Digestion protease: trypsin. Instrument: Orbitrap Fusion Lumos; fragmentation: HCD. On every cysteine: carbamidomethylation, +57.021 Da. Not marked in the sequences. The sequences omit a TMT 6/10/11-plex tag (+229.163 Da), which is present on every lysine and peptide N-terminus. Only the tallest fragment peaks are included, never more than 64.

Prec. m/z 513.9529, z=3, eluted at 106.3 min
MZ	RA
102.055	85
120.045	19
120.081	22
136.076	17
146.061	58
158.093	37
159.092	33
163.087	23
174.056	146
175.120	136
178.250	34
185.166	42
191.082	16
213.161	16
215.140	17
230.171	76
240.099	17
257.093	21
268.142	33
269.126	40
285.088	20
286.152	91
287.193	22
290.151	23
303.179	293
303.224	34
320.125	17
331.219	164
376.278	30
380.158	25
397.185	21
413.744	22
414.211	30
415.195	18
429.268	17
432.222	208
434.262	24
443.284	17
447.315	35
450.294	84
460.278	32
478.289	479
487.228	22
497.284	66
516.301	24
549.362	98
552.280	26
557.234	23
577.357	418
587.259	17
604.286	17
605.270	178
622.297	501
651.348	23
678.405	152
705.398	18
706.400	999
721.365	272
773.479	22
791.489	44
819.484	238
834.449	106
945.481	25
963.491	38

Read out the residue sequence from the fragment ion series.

Precursor record: m/z 513.9529 | charge 3+ | neutral mass 1538.837 Da.

y-ion ladder, read starting at the C-terminus, from H2O plus a proton (19.018):
y1 175.120: +156.102 = R
y2 303.179: +128.059 = Q
y3 432.222: +129.043 = E
y4 622.297: +190.075 = W(+3.99)
y5 721.365: +99.068 = V
y6 834.449: +113.084 = L/I
y7 963.491: +129.042 = E
End of the y ladder to MH+: 576.35 = residues not identified by this step

Reading from the N-terminal end, the b series starts at a proton (1.007):
b1 331.219: +330.212 = T with the terminal +229.16
b2 478.289: +147.070 = F
b3 577.357: +99.068 = V
b4 706.400: +129.043 = E
b5 819.484: +113.084 = L/I

Matched to TFVELVW[Trp->Kynurenin]EQR, 1538.830 Da calc. Caveat: nothing in these steps tells L from I.

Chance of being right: 90%
Peaks accounted for: 175.12 is y1 +R, 303.18 is y2 +Q, 432.22 is y3 +E, 622.30 is y4 +W[Trp->Kynurenin], 721.37 is y5 +V, 834.45 is y6 +L, 963.49 is y7 +E, 331.22 is b1 +T, 478.29 is b2 +F, 577.36 is b3 +V, 706.40 is b4 +E, 819.48 is b5 +L, 158.09 is y1-17, 286.15 is y2-17, 414.21 is y3-18, 415.20 is y3-17, 604.29 is y4-18, 605.27 is y4-17, 945.48 is y7-18, 460.28 is b2-18, 303.22 is a1, 450.29 is a2, 549.36 is a3, 678.41 is a4, 791.49 is a5, 185.17 is internal LV-28, 213.16 is internal LV, 290.15 is internal VW[Trp->Kynurenin], 320.13 is internal W[Trp->Kynurenin]E, 102.06 is immonium E, 120.08 is immonium F, 159.09 is immonium W, 230.17 is intact tag